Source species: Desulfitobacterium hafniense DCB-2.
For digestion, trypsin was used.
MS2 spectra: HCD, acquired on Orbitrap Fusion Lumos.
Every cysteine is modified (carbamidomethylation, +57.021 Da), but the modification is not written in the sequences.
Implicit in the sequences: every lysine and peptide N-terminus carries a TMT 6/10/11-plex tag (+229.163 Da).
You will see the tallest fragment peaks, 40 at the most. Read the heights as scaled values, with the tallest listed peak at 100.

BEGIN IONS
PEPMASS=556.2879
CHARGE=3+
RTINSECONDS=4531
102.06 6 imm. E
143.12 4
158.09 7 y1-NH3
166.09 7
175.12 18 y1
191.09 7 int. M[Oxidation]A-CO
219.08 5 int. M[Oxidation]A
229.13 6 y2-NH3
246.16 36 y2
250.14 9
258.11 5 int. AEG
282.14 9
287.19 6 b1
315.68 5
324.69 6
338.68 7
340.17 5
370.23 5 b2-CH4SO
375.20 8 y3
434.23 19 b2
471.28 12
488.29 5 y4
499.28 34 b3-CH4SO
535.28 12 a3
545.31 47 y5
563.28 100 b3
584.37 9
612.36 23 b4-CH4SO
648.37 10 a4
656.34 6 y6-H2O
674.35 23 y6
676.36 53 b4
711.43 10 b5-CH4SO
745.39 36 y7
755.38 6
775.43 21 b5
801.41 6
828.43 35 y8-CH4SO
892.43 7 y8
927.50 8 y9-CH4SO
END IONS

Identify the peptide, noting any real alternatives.
GM[Oxidation]ELVM[Oxidation]AEGLEAR
Confidence: 0.99
Alternative assignments: none close

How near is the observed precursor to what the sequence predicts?
Against the calculated m/z of 556.2829, the error is +9.0 ppm.

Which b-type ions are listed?
b1, b2, b3, b4 and b5.

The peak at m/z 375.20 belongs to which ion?
m/z 375.20: y3, the last 3 residues (EAR), charge 1+.